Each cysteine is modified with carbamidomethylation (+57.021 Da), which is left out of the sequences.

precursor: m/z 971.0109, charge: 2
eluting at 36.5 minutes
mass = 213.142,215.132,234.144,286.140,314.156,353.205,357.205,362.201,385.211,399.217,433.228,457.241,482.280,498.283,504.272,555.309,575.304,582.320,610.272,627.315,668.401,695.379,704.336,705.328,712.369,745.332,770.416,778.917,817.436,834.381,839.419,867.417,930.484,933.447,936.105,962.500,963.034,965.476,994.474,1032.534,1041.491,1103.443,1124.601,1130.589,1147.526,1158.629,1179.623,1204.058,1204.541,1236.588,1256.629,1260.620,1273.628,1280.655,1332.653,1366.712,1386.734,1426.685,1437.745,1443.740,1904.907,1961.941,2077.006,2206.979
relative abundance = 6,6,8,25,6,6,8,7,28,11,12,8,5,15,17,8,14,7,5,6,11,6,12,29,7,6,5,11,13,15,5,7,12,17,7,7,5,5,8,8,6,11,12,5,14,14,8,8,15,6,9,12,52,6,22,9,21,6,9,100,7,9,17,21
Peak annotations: y2+ at 234.144, y3+ at 362.201, y4+ at 433.228, y5+ at 504.272, y6+ at 575.304, y7+ at 704.336, y8+ at 817.436, y9+ at 930.484, y11+ at 1158.629, y12+ at 1273.628, y13+ at 1386.734, y14+ at 1443.740, y15++ at 778.917, b3+ at 286.140, b4+ at 385.211, b5+ at 498.283, b6+ at 555.309, b7+ at 668.401, b11+ at 1124.601, b13+ at 1366.712, b14+ at 1437.745, y9-NH3++ at 457.241, y12-NH3+ at 1256.629, y14-NH3+ at 1426.685, y15-NH3++ at 770.416, b10-NH3+ at 994.474, a4+ at 357.205, parent-NH3++ at 962.500, internal LGLD at 399.217
Proposed peptide: ADVVLGLDNNLLEAAAQSK
P(correct): 99%
Also possible: none found
PTMs: none | Calculated monoisotopic mass: 1940.0215 Da | Explained intensity: 59% | Neutral mass: 1940.007 Da

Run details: The sample analysed here came from Klebsiella pneumoniae subsp. pneumoniae KP5-1. The protease here was trypsin. Instrument of acquisition: TripleTOF 5600.